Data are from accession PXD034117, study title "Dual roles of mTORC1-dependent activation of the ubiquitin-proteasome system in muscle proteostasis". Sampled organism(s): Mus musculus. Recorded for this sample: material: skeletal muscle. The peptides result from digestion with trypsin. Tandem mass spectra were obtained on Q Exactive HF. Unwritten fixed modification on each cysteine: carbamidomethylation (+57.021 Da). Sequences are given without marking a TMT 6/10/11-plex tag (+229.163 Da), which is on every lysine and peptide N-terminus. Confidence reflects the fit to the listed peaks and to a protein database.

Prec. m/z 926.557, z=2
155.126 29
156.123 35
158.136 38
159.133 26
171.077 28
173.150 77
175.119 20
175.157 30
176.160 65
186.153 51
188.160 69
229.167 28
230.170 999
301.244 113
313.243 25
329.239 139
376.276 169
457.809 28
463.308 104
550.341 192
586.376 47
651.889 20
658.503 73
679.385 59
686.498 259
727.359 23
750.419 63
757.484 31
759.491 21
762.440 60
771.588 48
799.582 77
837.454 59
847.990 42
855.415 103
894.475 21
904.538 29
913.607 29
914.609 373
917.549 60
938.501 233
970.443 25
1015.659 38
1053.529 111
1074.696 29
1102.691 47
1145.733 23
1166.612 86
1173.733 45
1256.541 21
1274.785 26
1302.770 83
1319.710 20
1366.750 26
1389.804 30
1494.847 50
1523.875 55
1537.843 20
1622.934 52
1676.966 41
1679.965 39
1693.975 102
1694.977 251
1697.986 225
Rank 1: VKIDTSAESSK (secure, 99%)
Elemental formula: C72[13C]12H145N16[15N]3O26; Theoretical neutral mass: 1851.0922 Da; Share of listed intensity explained: 68%; Bonds covered: 10 of 10; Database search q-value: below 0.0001; From protein: Titin (Ttn, A2ASS6); Residues: 20039-20049; Protein's organism: Mus musculus; Measured neutral mass: 1851.099 Da
Annotated peaks:
155.126 29 unassigned
156.123 35 unassigned
158.136 38 unassigned
159.133 26 unassigned
171.077 28 unassigned
173.150 77 unassigned
175.119 20 unassigned
175.157 30 unassigned
176.160 65 unassigned
186.153 51 unassigned
188.160 69 unassigned
229.167 28 unassigned
230.170 999 cleaved tag
301.244 113 a1
313.243 25 unassigned
329.239 139 b1
376.276 169 y1
457.809 28 unassigned
463.308 104 y2
550.341 192 y3
586.376 47 internal-KID
651.889 20 b8^2
658.503 73 a2
679.385 59 y4
686.498 259 b2
727.359 23 unassigned
750.419 63 y5
757.484 31 unassigned
759.491 21 unassigned
762.440 60 y10^2
771.588 48 a3
799.582 77 b3
837.454 59 y6
847.990 42 unassigned
855.415 103 unassigned
894.475 21 unassigned
904.538 29 unassigned
913.607 29 unassigned
914.609 373 b4
917.549 60 p-H2O^2
938.501 233 y7
970.443 25 unassigned
1015.659 38 b5
1053.529 111 y8
1074.696 29 a6
1102.691 47 b6
1145.733 23 a7
1166.612 86 y9
1173.733 45 b7
1256.541 21 unassigned
1274.785 26 unassigned
1302.770 83 b8
1319.710 20 unassigned
1366.750 26 unassigned
1389.804 30 b9
1494.847 50 unassigned
1523.875 55 y10
1537.843 20 unassigned
1622.934 52 unassigned
1676.966 41 unassigned
1679.965 39 unassigned
1693.975 102 unassigned
1694.977 251 unassigned
1697.986 225 unassigned